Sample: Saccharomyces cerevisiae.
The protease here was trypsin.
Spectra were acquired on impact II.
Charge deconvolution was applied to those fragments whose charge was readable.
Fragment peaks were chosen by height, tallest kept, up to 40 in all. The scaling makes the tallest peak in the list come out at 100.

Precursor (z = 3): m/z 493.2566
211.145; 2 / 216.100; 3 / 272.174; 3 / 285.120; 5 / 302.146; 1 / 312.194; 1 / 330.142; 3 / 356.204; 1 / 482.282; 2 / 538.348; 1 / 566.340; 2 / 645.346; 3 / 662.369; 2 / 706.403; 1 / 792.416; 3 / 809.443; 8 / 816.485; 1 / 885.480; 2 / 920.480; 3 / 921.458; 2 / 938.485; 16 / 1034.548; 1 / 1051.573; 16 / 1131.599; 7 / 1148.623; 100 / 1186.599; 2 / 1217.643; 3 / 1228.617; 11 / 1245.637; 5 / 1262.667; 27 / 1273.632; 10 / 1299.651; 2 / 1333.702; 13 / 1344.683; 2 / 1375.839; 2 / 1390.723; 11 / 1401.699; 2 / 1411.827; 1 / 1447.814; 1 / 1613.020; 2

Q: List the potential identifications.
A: SGANPLEFYARPR (secure)

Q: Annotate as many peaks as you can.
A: int. PL at 211.145, b3 at 216.100, y2 at 272.174, a4 at 302.146, b4 at 330.142, y4-NH3 at 482.282, y5-NH3 at 645.346, y5 at 662.369, y6-NH3 at 792.416, y6 at 809.443, y7-H2O at 920.480, y7-NH3 at 921.458, y7 at 938.485, y8-NH3 at 1034.548, y8 at 1051.573, y9-NH3 at 1131.599, y9 at 1148.623, y10-NH3 at 1245.637, y10 at 1262.667, y11 at 1333.702, y12 at 1390.723

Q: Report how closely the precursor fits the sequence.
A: By calculation the m/z is 493.2564, which means an error of +0.4 ppm.

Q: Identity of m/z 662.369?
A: The peak at m/z 662.369 is the ion y5, which here means the last 5 residues (YARPR), charge 1+.